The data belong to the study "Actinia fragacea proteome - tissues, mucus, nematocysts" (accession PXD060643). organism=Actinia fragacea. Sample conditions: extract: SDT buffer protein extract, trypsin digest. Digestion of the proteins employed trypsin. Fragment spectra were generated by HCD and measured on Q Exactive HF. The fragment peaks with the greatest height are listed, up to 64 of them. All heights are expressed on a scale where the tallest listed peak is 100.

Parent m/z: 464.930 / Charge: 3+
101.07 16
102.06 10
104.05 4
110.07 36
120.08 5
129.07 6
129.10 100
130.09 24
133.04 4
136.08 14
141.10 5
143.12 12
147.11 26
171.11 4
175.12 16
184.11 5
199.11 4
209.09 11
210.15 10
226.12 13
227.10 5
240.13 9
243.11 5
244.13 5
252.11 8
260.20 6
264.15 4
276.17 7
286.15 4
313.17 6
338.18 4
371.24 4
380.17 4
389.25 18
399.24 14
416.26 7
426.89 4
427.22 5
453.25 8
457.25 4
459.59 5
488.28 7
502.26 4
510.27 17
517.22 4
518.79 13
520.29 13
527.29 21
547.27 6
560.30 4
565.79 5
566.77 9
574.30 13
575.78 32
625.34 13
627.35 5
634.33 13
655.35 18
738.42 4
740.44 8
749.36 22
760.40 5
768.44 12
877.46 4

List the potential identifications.
  RELQQLHNQVK (0.99)

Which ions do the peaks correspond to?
{"129.10": "y1-H2O", "110.07": "imm H", "147.11": "y1", "130.09": "y1-NH3", "527.29": "b4", "655.35": "b5", "510.27": "b8++", "101.07": "imm Q", "399.24": "b3", "574.30": "b9++", "625.34": "y5", "768.44": "b6", "102.06": "imm E", "453.25": "b7++", "740.44": "a6", "488.28": "y4", "313.17": "y5++", "565.79": "b9-NH3++", "627.35": "a5", "286.15": "b2", "738.42": "y6", "380.17": "internal HNQ", "371.24": "a3", "264.15": "b4++"}

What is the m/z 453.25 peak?
mz=453.25; ion=b7++; description=the first 7 residues (RELQQLH), charge 2+

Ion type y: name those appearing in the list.
y1, y4, y5 and y6.

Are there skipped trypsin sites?
Yes; the enzyme missed 1, after R1.